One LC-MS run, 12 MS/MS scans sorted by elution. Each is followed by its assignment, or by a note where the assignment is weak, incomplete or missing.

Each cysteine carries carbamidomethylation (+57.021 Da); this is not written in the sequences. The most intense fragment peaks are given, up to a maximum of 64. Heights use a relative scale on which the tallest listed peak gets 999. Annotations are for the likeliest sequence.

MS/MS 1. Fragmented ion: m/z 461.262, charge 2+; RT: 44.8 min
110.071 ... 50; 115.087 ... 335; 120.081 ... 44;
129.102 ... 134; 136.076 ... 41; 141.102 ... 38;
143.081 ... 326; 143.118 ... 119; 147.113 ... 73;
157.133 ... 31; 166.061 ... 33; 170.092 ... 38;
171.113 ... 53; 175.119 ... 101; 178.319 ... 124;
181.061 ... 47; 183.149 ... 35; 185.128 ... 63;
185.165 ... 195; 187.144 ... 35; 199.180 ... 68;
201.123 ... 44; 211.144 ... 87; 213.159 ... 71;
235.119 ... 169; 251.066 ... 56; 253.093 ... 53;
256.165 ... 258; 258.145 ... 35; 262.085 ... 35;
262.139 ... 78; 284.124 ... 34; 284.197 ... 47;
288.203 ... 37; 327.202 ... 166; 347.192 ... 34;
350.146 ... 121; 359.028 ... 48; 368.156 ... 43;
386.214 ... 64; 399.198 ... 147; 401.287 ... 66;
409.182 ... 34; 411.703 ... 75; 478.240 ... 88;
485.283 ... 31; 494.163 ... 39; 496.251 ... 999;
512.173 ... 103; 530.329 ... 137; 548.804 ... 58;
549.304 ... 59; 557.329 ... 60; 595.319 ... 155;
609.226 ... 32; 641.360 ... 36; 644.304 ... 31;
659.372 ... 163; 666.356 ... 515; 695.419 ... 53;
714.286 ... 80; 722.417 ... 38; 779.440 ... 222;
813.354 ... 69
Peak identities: y1 = 147.113, y2 = 262.139, y3 = 399.198, y4 = 496.251, y5 = 595.319, y6 = 666.356, y7 = 779.440, b1 = 143.081, b2 = 256.165, b3 = 327.202, y1-H2O = 129.102, y4-H2O = 478.240, a1 = 115.087, int AV-CO = 143.118, int IA-CO = 157.133, int AV = 171.113, int IA = 185.128, int PH = 235.119, int HD = 253.093, int IAV = 284.197, int PHD = 350.146, immonium H = 110.071
Putative IDs: {"[Carbamyl]-VIAVPHDK": "85%"}

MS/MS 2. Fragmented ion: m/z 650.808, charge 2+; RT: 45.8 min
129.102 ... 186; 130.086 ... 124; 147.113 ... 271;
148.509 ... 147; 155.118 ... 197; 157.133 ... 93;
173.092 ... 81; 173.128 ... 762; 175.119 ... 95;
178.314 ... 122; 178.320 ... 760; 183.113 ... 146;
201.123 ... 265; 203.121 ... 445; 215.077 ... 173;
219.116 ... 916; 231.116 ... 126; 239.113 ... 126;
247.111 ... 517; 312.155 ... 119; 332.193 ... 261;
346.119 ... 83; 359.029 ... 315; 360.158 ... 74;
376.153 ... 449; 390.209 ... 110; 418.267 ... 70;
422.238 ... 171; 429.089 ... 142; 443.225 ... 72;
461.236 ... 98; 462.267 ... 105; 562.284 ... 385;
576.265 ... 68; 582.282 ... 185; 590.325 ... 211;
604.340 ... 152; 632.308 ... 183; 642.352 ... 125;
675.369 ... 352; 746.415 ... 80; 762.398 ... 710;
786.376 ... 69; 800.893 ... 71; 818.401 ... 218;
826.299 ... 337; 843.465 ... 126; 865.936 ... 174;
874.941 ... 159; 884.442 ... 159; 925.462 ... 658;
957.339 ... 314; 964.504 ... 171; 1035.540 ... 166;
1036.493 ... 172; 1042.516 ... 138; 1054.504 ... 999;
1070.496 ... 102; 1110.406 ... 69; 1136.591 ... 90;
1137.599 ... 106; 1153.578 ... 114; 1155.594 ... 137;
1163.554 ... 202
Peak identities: y1 = 147.113, y3 = 332.193, y4 = 461.236, y5 = 562.284, y6 = 675.369, y7 = 762.398, y8 = 925.462, y9 = 1054.504, y10 = 1153.578, b2 = 247.111, b3 = 376.153, y1-H2O = 129.102, y1-NH3 = 130.086, y4-H2O = 443.225, y9-H2O = 1036.493, b2-CH4SO = 183.113, b3-CH4SO = 312.155, a2 = 219.116, int SL-CO = 173.128, int SL = 201.123
Putative IDs: {"M[Oxidation]VEYSLTEGQK": "99%"}
Specificity: one end was not made by the enzyme

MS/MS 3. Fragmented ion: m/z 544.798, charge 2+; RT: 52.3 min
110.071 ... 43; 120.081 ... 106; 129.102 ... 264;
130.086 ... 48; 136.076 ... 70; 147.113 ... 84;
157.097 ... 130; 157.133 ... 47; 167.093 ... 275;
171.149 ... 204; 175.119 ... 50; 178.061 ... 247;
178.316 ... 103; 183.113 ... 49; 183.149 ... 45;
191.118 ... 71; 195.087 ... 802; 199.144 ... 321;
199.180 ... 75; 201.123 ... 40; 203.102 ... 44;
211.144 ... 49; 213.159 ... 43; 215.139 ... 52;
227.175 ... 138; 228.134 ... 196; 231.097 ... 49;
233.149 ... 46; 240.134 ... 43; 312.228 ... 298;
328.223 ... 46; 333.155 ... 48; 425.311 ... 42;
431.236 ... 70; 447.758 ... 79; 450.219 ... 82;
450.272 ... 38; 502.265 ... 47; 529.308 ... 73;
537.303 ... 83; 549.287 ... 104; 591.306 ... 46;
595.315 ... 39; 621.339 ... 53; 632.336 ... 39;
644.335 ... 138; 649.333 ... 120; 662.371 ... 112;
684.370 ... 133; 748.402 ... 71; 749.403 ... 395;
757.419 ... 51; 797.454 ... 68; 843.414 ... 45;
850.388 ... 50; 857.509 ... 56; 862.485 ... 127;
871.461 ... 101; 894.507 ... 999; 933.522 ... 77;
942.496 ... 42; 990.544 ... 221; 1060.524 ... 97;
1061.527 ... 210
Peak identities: y1 = 147.113, y4 = 450.272, y5 = 537.303, y6 = 684.370, y7 = 797.454, y8 = 894.507, y8^2+ = 447.758, b2 = 195.087, b8 = 843.414, y1-H2O = 129.102, y1-NH3 = 130.086, a2 = 167.093, int PLFSG = 502.265, int PLFSGF = 649.333, immonium H = 110.071, immonium F = 120.081
Putative IDs: {"GHPLFSGFVK": "99%"}
Specificity: one end was not made by the enzyme

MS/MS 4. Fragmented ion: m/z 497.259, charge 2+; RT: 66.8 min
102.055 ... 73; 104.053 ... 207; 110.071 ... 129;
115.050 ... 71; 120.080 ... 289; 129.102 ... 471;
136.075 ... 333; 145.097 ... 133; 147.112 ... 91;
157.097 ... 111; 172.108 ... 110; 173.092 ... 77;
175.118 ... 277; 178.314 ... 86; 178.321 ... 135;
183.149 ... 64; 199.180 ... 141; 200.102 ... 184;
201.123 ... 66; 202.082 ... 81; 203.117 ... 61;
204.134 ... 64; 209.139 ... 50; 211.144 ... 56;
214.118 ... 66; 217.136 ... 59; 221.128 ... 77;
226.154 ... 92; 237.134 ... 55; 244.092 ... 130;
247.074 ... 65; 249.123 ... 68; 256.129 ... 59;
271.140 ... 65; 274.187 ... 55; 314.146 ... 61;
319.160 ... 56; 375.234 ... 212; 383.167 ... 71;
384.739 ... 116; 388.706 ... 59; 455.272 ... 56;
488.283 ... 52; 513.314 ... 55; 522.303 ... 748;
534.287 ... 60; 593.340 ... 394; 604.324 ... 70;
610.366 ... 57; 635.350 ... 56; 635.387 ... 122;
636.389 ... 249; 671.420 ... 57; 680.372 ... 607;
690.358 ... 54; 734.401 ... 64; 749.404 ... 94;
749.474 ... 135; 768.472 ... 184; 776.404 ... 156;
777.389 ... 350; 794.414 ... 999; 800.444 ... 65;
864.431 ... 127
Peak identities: y1 = 175.118, y2 = 274.187, y3 = 375.234, y4 = 522.303, y5 = 593.340, y6 = 680.372, y7 = 794.414, b2 = 200.102, b3 = 314.146, y7-H2O = 776.404, y7-NH3 = 777.389, y7-H2O^2+ = 388.706, b4-H2O = 383.167, a2 = 172.108, int TV = 201.123, int NS = 202.082, int VN = 214.118, int FT-CO = 221.128, int FT = 249.123, immonium F = 120.080
Putative IDs: {"[Carbamyl]-GVNSAFTVR": "85%"}

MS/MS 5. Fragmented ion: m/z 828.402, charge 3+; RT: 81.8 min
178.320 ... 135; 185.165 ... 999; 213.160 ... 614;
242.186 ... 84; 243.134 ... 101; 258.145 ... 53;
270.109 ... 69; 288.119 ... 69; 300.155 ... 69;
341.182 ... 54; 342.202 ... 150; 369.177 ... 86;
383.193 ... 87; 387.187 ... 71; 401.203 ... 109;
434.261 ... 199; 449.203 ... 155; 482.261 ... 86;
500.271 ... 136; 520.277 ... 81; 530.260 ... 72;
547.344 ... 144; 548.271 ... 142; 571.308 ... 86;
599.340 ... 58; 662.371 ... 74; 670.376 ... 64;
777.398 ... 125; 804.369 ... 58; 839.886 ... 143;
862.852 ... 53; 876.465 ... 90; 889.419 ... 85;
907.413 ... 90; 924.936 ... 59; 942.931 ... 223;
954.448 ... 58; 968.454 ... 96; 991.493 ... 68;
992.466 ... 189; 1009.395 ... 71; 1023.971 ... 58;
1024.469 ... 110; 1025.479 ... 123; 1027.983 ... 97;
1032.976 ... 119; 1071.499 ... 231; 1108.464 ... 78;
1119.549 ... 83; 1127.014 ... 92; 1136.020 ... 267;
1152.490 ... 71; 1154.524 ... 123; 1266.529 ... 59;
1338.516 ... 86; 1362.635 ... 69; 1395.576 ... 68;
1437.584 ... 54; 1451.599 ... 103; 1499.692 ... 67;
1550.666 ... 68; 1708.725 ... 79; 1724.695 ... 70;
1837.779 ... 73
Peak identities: y4 = 434.261, y5 = 547.344, y6 = 662.371, y7 = 777.398, y8 = 876.465, y9 = 991.493, y11 = 1119.549, y13 = 1362.635, y14 = 1499.692, y17^2+ = 907.413, y18^2+ = 942.931, y19^2+ = 992.466, y20^2+ = 1027.983, y21^2+ = 1071.499, y22^2+ = 1136.020, b2 = 213.160, b3 = 342.202, b5 = 500.271, b6 = 599.340, b7 = 670.376, b16^2+ = 804.369, b20^2+ = 1025.479, y22-H2O^2+ = 1127.014, b5-H2O = 482.261, a2 = 185.165, int LK = 242.186, int LE = 243.134, int SAV = 258.145, int ESA-H2O = 270.109, int ESA = 288.119, int ESAV = 387.187, int LESA = 401.203
Putative IDs: {"VLESAVANAEHNEGADVDDLKVST": "99%"}
Specificity: one end was not made by the enzyme

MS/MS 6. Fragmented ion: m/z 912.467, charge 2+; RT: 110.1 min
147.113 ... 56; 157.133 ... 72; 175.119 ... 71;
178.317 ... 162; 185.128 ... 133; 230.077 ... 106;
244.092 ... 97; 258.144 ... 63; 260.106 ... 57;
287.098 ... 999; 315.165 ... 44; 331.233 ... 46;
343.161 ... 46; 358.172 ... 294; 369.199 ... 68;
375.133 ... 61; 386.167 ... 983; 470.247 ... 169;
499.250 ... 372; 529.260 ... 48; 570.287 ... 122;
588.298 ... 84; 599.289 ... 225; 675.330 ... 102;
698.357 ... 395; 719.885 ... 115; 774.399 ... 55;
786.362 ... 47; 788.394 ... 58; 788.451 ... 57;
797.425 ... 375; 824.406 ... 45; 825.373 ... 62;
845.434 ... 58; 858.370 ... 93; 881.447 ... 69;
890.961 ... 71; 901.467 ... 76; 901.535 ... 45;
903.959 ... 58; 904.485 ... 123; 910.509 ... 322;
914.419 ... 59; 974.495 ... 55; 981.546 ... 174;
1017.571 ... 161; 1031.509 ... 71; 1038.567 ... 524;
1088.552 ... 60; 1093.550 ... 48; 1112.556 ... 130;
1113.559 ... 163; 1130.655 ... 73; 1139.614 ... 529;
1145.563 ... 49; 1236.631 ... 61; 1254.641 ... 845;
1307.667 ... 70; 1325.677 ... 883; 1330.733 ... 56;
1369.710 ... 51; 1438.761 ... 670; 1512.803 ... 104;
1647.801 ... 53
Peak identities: y1 = 175.119, y3 = 369.199, y4 = 470.247, y5 = 599.289, y6 = 698.357, y7 = 797.425, y8 = 910.509, y9 = 981.546, y10 = 1038.567, y11 = 1139.614, y12 = 1254.641, y13 = 1325.677, y14 = 1438.761, y14^2+ = 719.885, b2 = 230.077, b3 = 287.098, b4 = 386.167, b5 = 499.250, b6 = 570.287, b8 = 786.362, b10 = 914.419, y12-H2O = 1236.631, y13-H2O = 1307.667, b9-H2O = 825.373, a4 = 358.172, prec-NH3^2+ = 903.959, int LA-CO = 157.133, int LA = 185.128
Putative IDs: {"[Carbamyl]-GEGVLADTGALVVETGHR": "90%"}

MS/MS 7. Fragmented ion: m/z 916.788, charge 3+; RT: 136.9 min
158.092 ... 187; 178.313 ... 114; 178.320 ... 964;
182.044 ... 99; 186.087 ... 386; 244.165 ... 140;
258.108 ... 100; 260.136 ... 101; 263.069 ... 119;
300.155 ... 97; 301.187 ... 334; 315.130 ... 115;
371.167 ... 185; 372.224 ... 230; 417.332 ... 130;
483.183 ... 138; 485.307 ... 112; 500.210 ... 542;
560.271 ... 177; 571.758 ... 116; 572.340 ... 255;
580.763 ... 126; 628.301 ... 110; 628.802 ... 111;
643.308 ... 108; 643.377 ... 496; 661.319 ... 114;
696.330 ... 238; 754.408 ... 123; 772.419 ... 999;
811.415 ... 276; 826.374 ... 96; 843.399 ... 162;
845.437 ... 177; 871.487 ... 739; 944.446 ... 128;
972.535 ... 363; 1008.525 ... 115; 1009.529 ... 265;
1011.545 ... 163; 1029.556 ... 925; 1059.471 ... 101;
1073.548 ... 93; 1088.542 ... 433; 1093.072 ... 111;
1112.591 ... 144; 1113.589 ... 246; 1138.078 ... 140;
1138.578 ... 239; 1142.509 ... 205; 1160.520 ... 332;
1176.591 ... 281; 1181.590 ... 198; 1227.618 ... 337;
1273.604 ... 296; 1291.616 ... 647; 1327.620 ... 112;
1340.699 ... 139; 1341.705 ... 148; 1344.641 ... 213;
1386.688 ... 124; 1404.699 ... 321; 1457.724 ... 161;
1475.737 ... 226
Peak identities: none made
Putative IDs: no confident match

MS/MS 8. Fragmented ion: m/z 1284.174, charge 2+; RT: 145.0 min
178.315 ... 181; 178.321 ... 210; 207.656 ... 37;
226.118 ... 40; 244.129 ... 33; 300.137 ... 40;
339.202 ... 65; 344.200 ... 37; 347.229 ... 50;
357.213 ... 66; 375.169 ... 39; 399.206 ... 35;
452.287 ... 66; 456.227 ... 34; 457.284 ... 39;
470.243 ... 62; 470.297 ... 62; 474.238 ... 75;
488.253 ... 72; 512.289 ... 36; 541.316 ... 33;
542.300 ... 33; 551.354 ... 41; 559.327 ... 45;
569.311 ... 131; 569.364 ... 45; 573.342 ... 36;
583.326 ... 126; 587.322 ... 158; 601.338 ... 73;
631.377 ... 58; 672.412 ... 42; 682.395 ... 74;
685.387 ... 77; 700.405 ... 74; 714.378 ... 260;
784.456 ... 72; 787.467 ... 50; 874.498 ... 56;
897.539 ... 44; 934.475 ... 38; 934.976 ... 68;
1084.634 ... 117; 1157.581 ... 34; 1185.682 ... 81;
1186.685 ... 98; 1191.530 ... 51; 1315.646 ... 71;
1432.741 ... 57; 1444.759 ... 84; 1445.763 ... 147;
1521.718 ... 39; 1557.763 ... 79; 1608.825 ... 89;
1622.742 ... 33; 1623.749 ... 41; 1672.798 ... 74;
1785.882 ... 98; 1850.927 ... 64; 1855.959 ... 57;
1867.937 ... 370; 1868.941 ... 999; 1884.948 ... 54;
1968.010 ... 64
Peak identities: y3 = 347.229, y6 = 631.377, y8 = 787.467, y9 = 874.498, y11 = 1084.634, y12 = 1185.682, y15 = 1444.759, y18 = 1867.937, y18^2+ = 934.475, b5 = 470.297, b6 = 601.338, b7 = 700.405, y15-NH3^2+ = 714.378, y18-NH3 = 1850.927, b5-H2O = 452.287, b6-H2O = 583.326, b7-H2O = 682.395, a6 = 573.342, a7 = 672.412, int GSV-H2O = 226.118, int GSV = 244.129, int LGSV = 357.213, int GSVM = 375.169, y18^2+ M+1 = 934.976, y12 M+1 = 1186.685
Putative IDs: {"ILGSVMVPYYGSDTPLSGVANVTVK": "90%"}
Specificity: one end was not made by the enzyme

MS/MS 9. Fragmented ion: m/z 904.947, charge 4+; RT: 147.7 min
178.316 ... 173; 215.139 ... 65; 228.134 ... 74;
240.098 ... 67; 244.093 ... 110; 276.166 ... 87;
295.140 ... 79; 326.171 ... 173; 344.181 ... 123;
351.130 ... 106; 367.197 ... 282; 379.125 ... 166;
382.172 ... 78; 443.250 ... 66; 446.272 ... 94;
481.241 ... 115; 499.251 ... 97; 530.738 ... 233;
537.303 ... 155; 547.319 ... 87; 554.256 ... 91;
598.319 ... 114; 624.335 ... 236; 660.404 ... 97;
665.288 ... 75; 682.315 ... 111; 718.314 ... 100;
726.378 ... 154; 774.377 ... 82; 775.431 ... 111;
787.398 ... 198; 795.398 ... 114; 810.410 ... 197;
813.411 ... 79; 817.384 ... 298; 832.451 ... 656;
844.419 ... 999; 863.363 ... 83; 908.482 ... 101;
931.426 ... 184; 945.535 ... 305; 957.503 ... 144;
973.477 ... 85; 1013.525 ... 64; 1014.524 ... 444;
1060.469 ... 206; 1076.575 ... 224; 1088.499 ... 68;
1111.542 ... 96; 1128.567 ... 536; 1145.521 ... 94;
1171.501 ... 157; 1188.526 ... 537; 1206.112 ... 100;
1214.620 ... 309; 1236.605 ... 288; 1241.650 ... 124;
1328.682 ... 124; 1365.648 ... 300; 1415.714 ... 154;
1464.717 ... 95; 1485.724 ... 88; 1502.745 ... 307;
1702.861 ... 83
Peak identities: y2 = 276.166, y4 = 446.272, y5 = 547.319, y6 = 660.404, y7 = 775.431, y8 = 832.451, y9 = 945.535, y10 = 1076.575, y11 = 1236.605, y12 = 1365.648, y13 = 1464.717, b10 = 1188.526, int ITE-H2O = 326.171, int ITE = 344.181, int ITEV = 443.250
Putative IDs: {"SN[Deamidated]NLDQLTDWLKDHKITEVECMIGDLTGITR": "50%", "SNN[Deamidated]LDQLTDWLKDHKITEVECMIGDLTGITR": "30%", "SNNLDQ[Deamidated]LTDWLKDHKITEVECMIGDLTGITR": "5%"}

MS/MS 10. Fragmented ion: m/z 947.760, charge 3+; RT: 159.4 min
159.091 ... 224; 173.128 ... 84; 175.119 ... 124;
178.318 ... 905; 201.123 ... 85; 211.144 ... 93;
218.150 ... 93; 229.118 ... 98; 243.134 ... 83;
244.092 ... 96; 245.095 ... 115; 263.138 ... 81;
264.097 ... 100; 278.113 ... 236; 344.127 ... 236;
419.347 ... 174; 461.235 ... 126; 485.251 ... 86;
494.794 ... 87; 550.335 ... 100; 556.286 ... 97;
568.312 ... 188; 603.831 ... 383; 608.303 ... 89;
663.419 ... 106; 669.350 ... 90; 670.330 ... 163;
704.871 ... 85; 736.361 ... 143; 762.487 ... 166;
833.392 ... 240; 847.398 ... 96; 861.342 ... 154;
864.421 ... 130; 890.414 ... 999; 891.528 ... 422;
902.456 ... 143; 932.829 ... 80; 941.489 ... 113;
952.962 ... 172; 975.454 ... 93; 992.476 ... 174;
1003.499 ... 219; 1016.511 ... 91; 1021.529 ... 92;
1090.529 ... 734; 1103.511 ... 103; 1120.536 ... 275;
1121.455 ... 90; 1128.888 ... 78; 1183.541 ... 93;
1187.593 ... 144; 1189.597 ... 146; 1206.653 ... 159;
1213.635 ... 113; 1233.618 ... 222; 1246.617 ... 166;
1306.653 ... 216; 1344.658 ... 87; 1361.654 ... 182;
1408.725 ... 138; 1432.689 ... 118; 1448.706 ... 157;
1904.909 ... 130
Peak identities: y1 = 175.119, y3 = 485.251, y4 = 556.286, y5 = 670.330, y6 = 833.392, y7 = 890.414, y8 = 1003.499, y9 = 1090.529, y10 = 1189.597, y11 = 1246.617, y12 = 1361.654, y13 = 1432.689, b2 = 278.113, b7 = 861.342, b9 = 1121.455, int ADG = 244.092, immonium W = 159.091
Putative IDs: {"YNFGYTDPYWTADGVSLGYNAFYR selected as M+1": "99%"}

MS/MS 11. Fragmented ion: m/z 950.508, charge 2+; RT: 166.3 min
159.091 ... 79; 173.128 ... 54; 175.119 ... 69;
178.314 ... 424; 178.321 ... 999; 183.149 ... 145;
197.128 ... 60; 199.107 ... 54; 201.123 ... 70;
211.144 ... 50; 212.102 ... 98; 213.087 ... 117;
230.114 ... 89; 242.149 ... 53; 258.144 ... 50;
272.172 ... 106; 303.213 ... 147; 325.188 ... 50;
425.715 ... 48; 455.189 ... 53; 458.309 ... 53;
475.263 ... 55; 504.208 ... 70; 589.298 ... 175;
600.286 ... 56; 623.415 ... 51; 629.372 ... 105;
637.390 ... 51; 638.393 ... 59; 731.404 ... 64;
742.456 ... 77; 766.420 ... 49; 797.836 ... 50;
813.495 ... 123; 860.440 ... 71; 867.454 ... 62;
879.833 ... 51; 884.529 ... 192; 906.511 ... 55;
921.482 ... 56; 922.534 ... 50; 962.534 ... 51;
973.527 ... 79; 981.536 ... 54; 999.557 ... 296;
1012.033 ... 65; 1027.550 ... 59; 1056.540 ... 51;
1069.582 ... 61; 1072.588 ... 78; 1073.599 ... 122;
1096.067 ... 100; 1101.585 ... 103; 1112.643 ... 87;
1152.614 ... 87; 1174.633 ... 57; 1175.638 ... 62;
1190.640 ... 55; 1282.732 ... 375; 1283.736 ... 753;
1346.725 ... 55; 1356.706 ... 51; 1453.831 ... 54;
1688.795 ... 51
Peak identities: y1 = 175.119, y4 = 458.309, y7 = 731.404, y8 = 860.440, y9 = 973.527, y10 = 1072.588, y12 = 1282.732, b2 = 213.087, b5 = 504.208, y10 M+1 = 1073.599, y12 M+1 = 1283.736
Putative IDs: {"PDFSGLPLVIESADLLGR selected as M+1": "90%"}

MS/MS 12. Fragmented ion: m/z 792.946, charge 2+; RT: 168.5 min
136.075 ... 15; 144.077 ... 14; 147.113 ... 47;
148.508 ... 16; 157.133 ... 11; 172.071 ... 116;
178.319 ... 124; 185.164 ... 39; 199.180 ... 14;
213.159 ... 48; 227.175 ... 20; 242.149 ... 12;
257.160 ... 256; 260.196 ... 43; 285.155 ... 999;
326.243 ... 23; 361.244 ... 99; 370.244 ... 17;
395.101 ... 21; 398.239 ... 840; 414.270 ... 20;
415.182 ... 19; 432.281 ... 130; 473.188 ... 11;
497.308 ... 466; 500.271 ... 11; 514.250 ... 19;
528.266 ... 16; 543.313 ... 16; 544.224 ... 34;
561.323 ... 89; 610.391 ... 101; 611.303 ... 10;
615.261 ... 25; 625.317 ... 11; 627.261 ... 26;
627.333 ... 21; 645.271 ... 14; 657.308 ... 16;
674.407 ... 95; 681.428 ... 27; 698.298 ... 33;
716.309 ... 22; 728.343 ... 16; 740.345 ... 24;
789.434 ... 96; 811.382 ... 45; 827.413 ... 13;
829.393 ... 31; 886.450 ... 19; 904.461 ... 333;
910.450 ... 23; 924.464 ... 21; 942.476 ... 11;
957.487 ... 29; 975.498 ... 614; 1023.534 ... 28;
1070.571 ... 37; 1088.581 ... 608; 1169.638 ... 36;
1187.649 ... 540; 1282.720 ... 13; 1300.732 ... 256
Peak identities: y1 = 147.113, y2 = 260.196, y3 = 361.244, y4 = 432.281, y5 = 561.323, y6 = 674.407, y7 = 789.434, y8 = 904.461, y9 = 975.498, y10 = 1088.581, y11 = 1187.649, y12 = 1300.732, b2 = 172.071, b3 = 285.155, b4 = 398.239, b5 = 497.308, b6 = 610.391, b7 = 681.428, y4-H2O = 414.270, y5-H2O = 543.313, y8-H2O = 886.450, y9-H2O = 957.487, y10-H2O = 1070.571, y11-H2O = 1169.638, y12-H2O = 1282.720, a2 = 144.077, a3 = 257.160, a4 = 370.244, int IV-CO = 185.164, int II-CO = 199.180, int IV = 213.159, int II = 227.175, int IIV = 326.243, int LADD = 415.182, int DDIE = 473.188
Putative IDs: {"[Carbamyl]-GAIIVLADDIEATLK": "90%"}

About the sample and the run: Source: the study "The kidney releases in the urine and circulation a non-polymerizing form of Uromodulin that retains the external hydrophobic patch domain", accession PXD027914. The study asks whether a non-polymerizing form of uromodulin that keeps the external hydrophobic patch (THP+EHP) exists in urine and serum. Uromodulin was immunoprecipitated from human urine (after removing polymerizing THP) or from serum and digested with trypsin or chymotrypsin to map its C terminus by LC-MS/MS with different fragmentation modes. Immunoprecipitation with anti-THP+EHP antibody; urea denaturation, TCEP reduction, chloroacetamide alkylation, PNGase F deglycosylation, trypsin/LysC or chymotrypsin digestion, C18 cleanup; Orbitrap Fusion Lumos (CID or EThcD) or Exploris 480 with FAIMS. Conditions of this sample: organism: Homo sapiens; method: Orbitrap Fusion Lumos, trypsin digest, EThcD. The enzyme used for digestion was trypsin. Acquired with HCD fragmentation.